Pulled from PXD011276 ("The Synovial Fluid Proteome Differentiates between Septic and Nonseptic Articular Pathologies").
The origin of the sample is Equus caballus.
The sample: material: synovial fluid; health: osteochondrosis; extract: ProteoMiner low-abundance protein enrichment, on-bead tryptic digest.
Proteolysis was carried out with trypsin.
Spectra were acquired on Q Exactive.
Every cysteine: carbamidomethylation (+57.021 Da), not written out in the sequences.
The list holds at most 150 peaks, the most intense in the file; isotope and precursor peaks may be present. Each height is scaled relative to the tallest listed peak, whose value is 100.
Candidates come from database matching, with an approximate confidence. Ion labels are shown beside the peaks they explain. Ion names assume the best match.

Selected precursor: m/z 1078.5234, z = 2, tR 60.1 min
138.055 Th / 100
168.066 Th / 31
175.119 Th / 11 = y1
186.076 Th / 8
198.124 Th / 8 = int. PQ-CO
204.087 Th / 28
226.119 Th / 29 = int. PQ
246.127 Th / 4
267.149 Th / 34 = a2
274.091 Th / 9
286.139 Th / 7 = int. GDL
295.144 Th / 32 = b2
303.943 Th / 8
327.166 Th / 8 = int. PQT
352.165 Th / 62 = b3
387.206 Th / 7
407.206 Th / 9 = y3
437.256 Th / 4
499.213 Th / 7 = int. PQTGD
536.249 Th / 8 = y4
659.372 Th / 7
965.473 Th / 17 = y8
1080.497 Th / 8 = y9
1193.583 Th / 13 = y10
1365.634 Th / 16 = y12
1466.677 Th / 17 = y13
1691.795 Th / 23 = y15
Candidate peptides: {"FFGLPQTGDLDQSTIETMR": "99%"}
Calculated mass: 2155.0256 Da
Intensity explained: 60%
Bond coverage: 11 of 18
Source protein: 72 kDa type IV collagenase (MMP2, A0A3Q2H348)
Location: 81-99
Species: Equus caballus
Measured neutral mass: 2155.032 Da